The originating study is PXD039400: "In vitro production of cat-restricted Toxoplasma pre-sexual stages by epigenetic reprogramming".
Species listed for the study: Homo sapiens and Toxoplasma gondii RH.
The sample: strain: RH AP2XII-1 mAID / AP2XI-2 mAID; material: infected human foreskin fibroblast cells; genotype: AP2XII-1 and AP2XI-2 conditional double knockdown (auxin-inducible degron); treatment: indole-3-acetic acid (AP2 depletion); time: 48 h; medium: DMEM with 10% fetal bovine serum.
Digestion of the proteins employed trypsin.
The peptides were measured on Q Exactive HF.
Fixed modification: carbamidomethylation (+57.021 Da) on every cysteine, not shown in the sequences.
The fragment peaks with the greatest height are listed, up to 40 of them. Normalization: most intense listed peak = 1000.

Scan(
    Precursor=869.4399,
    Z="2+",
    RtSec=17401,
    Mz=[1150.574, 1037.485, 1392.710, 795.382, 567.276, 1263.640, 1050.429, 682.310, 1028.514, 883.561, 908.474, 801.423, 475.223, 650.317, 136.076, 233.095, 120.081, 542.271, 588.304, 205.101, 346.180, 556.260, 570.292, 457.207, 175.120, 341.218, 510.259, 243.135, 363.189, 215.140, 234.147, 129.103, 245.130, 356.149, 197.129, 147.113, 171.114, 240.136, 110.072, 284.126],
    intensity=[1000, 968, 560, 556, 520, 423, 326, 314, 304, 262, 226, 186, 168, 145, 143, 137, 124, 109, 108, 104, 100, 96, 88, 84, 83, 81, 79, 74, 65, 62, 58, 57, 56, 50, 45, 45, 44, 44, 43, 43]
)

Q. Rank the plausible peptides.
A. TMLELLNQLDGFESK (0.99)

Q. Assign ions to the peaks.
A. 120.081: imm(F) | 129.103: y1-H2O+ | 147.113: y1+ | 205.101: a2+ | 215.140: internal LE-CO | 233.095: b2+ | 234.147: y2+ | 243.135: internal LE | 245.130: internal ML | 341.218: internal LLN | 346.180: b3+ | 363.189: y3+ | 457.207: b4-H2O+ | 475.223: b4+ | 510.259: y4+ | 567.276: y5+ | 570.292: b5-H2O+ | 588.304: b5+ | 682.310: y6+ | 795.382: y7+ | 1037.485: y9+ | 1150.574: y10+ | 1263.640: y11+ | 1392.710: y12+

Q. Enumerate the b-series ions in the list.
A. b2, b3, b4 and b5.